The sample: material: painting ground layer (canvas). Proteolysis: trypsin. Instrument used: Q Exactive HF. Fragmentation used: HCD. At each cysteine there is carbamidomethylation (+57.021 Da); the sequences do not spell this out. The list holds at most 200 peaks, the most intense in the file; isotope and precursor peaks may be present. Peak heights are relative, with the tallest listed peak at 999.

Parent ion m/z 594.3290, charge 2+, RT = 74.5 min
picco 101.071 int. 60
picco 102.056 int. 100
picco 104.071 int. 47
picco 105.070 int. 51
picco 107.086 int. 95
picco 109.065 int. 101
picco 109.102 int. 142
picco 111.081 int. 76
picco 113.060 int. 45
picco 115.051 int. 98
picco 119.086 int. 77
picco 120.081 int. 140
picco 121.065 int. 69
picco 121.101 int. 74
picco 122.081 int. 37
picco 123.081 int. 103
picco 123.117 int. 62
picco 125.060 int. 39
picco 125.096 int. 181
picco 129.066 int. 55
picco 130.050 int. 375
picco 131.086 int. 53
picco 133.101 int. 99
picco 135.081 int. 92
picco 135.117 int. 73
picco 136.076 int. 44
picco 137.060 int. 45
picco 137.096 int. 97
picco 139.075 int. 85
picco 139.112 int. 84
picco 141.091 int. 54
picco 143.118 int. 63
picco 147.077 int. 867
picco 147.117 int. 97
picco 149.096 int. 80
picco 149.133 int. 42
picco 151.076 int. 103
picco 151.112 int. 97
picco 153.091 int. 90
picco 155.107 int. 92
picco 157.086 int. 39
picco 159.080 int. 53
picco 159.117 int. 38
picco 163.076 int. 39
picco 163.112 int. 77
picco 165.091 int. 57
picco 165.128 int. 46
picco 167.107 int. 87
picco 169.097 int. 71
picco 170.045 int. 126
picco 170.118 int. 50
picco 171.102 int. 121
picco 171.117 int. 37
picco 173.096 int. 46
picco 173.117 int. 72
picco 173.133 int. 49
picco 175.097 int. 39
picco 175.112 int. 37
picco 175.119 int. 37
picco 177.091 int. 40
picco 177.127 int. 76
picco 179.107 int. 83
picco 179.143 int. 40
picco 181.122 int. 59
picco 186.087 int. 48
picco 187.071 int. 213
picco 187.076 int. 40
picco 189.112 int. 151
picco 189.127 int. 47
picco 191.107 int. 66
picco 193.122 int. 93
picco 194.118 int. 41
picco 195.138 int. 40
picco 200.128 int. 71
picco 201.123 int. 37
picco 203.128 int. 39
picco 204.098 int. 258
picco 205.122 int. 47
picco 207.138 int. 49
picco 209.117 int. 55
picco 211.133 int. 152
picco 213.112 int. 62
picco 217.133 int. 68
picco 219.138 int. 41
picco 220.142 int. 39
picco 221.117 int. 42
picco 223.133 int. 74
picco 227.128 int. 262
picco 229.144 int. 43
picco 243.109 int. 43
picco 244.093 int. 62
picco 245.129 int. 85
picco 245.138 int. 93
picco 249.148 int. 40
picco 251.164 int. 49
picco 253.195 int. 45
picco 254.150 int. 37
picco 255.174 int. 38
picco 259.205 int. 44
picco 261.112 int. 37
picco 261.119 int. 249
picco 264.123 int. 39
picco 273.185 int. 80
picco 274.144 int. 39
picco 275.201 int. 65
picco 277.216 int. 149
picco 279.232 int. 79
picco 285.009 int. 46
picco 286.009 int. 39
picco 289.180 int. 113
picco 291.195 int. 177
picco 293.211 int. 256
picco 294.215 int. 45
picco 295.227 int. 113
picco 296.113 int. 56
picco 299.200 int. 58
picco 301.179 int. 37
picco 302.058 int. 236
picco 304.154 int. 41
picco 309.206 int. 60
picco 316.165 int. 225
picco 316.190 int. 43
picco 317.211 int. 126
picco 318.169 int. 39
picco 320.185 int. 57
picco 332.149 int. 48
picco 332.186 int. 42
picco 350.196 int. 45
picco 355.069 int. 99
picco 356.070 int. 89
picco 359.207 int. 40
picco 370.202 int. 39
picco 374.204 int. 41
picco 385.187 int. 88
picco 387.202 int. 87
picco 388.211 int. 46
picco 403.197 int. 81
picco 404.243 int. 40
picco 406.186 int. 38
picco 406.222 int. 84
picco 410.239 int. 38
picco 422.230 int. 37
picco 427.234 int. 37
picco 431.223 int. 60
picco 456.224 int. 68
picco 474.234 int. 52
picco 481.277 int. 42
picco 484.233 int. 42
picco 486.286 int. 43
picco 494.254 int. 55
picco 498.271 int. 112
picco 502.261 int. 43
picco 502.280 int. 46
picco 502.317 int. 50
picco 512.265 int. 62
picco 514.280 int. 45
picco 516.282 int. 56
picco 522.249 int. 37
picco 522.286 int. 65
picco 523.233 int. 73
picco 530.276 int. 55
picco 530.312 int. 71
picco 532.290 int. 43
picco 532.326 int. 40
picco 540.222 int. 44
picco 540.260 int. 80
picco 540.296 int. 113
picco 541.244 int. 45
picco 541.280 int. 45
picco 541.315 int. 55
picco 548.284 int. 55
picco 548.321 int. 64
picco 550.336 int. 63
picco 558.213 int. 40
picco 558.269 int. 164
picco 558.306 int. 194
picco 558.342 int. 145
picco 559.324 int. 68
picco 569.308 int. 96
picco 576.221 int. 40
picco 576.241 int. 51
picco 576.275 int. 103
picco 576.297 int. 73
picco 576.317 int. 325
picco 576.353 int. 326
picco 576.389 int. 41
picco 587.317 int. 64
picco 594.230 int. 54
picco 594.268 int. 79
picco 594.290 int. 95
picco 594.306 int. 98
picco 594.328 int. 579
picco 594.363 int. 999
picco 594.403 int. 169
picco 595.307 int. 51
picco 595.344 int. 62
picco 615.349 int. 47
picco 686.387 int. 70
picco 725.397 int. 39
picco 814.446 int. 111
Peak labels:
147.077,y1+
594.328,prec++
130.050,y1-NH3+
204.098,y2+
261.119,y3+
316.165,b3+
187.071,y2-NH3+
120.081,imm F
814.446,b9+
569.308,b6-H2O+
387.202,b4+
403.197,int(PFAS)
169.097,b2+
686.387,b7+
456.224,b5-H2O+
559.324,a6+
587.317,b6+
244.093,y3-NH3+
431.223,y5+
101.071,imm Q
516.282,int(PFASI)
129.066,y1-H2O+
474.234,b5+
186.087,y2-H2O+
615.349,int(PFASIV)
502.261,y6+
243.109,y3-H2O+
374.204,y4+
359.207,a4+
Leading candidate: APFASIVAGIGGQ
Match confidence: confident
Could also be: none close
Modifications: none
Calculated mass: 1186.6346 Da
Error: +7.4 ppm
Stretches of unproven order: A1-P2